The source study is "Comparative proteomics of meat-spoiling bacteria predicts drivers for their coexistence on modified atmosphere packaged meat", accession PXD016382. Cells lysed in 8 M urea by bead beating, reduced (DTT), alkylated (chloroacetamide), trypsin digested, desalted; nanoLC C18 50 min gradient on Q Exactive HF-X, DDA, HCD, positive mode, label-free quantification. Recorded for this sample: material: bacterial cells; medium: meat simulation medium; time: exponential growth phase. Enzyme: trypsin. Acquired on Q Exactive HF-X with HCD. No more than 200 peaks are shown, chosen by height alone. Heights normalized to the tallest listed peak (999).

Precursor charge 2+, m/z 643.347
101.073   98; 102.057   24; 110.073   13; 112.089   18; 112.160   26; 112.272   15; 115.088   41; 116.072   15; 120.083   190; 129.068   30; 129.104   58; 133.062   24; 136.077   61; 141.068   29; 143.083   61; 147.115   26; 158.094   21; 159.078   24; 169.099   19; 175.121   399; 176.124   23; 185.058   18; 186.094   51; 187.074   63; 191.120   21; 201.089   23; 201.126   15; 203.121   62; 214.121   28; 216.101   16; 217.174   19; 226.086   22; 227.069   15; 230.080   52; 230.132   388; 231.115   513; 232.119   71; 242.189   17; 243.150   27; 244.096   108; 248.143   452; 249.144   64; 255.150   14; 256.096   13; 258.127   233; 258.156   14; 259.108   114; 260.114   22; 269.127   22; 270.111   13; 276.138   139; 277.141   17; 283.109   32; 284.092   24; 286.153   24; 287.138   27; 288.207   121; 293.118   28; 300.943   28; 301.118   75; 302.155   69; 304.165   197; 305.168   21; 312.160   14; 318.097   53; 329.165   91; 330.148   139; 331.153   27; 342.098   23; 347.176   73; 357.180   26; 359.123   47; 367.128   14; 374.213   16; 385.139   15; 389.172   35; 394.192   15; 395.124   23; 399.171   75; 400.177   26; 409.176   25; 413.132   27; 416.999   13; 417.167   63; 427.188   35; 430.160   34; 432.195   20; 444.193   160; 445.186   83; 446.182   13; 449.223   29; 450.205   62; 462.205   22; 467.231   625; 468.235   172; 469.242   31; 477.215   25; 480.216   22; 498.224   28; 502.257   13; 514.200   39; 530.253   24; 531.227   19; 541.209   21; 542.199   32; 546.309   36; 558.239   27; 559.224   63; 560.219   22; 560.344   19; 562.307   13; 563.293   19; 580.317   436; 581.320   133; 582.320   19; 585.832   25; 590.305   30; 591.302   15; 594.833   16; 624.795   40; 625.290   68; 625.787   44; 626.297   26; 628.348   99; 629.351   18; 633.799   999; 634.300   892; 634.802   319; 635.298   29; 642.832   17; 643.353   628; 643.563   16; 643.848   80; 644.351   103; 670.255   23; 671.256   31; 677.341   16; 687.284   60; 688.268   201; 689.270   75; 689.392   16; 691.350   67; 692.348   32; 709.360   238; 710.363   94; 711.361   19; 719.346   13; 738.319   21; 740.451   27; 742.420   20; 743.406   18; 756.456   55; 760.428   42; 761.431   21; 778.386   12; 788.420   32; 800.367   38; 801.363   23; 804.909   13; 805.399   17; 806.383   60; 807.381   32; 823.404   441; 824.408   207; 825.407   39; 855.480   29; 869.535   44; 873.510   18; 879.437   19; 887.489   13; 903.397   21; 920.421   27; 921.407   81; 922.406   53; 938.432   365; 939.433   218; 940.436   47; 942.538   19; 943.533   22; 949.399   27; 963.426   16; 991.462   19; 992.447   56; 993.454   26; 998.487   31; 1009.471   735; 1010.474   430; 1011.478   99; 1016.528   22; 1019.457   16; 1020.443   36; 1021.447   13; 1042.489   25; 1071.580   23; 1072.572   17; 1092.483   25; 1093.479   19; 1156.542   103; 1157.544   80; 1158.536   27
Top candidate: N[Deamidated]SDVIKPQDLR
Match confidence: less likely
Measured neutral mass: 1284.679 Da
Interpreted peaks: 175.12 [y1 +R]; 288.21 [y2 +L]; 628.35 [y5 +PQD]; 869.54 [y7 +IK]; 585.83 [y10^2 +SDV]; 318.10 [b3 +N[Deamidated]SD]; 417.17 [b4 +V]; 530.25 [b5 +I]; 998.49 [b9]; 158.09 [y1-NH3]; 185.06 [b2-H2O]; 389.17 [a4]; 502.26 [a5]; 643.35 [p^2]; 101.07 [imm Q]; 112.09 [imm R-NH3]; 176.12 [y1 M+1]; 629.35 [y5 M+1]; 643.85 [p^2 M+1]; 644.35 [p^2 M+2]